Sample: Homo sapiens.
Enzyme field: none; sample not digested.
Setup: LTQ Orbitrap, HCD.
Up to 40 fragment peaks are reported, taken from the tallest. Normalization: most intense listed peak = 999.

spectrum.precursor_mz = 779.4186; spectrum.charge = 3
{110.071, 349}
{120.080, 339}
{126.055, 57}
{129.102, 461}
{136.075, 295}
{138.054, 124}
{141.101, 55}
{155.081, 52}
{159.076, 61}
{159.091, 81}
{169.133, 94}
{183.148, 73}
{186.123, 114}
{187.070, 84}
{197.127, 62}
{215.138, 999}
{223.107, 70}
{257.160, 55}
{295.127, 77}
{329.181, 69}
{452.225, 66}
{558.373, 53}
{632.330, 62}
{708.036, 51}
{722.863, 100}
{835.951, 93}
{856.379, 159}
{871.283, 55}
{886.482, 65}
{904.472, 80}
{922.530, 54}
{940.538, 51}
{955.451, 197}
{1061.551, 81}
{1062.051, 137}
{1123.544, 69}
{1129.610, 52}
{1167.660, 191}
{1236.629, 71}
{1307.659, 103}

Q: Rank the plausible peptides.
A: GESYAGKYVPAIAHLIHSLNPV
Estimated confidence: secure, 99%

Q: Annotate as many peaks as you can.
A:
- y2+, 215.138
- y3+, 329.181
- b2+, 187.070
- b8+, 856.379
- b9+, 955.451
- b11+, 1123.544
- b12+, 1236.629
- b13+, 1307.659
- b14++, 722.863
- b16++, 835.951
- b17++, 904.472
- b20++, 1061.551
- y2-H2O+, 197.127
- a2+, 159.076
- GK internal, 186.123
- AGK internal, 257.160
- HSLN internal, 452.225
- imm H, 110.071
- imm Y, 136.075
- b20++ 13C, 1062.051

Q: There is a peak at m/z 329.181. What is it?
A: The ion y3+ gives the peak at m/z 329.181; it corresponds to the last 3 residues (NPV), charge 1+.